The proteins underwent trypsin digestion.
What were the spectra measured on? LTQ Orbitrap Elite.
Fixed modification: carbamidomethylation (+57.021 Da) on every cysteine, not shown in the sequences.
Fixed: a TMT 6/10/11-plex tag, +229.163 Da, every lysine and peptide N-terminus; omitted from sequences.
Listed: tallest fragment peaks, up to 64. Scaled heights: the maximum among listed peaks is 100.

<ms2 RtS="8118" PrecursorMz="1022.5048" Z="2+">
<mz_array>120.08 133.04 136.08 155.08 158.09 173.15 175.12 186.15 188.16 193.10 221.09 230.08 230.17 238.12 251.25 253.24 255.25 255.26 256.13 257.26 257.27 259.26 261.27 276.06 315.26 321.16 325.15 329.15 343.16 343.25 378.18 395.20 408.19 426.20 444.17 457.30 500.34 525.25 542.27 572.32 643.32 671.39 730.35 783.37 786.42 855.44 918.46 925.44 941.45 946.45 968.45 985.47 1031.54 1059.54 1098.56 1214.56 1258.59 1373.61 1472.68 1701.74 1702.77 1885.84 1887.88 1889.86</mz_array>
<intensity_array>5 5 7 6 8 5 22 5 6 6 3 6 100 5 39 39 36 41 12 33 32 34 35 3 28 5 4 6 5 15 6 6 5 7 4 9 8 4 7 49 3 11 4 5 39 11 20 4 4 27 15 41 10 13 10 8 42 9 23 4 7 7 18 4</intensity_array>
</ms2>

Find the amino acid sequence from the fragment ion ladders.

Given a precursor m/z of 1022.5048 and a charge of 2+, the neutral mass equals 2042.995 Da.

The y ions, taken from the C-terminus, build up from water plus a proton (19.018):
y1 175.12: +156.10 = R
y3 395.20: +220.08 = maybe G + Y; order not shown
y4 542.27: +147.07 = F
y5 643.32: +101.05 = T
y6 730.35: +87.03 = S
y 985.47: +255.12 = a gap (residues unknown)
y 1098.56: +113.09 = L/I
y 1258.59: +160.03 = C(+57.02)
y 1373.61: +115.02 = D
y 1472.68: +99.07 = V
What is left from the last y ion to MH+: 571.32 = a gap (residues unknown)

b ladder as read from the N-terminus, with a proton (1.007) as the base:
b1 343.25: +342.24 = L/I with the terminal +229.16
b2 457.30: +114.05 = N
b3 572.32: +115.02 = D
b4 671.39: +99.07 = V
b5 786.42: +115.03 = D
b6 946.45: +160.03 = C(+57.02)
b7 1059.54: +113.09 = L/I

Combined: LNDVDCL(255.12 Da)STF(220.08 Da)R. These steps give only the mass of each gap. L = Leu or Ile.

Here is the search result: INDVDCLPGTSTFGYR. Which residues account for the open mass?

255.12: PGT, 255.122 by calculation
220.08: GY, 220.085 by calculation
Calculated mass 2042.993 Da; observed 2042.995 Da.

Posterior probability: 99%
Marked peaks: 175.12 (y1) | 395.20 (y3) | 542.27 (y4) | 643.32 (y5) | 730.35 (y6) | 985.47 (y9) | 1098.56 (y10) | 1258.59 (y11) | 1373.61 (y12) | 1472.68 (y13) | 343.25 (b1) | 457.30 (b2) | 572.32 (b3) | 671.39 (b4) | 786.42 (b5) | 946.45 (b6) | 1059.54 (b7) | 158.09 (y1-NH3) | 321.16 (y2-NH3) | 378.18 (y3-NH3) | 525.25 (y4-NH3) | 968.45 (y9-NH3) | 315.26 (a1) | 918.46 (a6) | 1031.54 (a7) | 155.08 (int PG) | 193.10 (int GY-CO) | 221.09 (int GY) | 230.08 (int ND) | 238.12 (int PGT-H2O) | 256.13 (int PGT) | 276.06 (int DC) | 329.15 (int NDV) | 343.16 (int PGTS) | 444.17 (int NDVD) | 120.08 (imm. F) | 133.04 (imm. C(cam)) | 136.08 (imm. Y) | 230.17 (intact tag)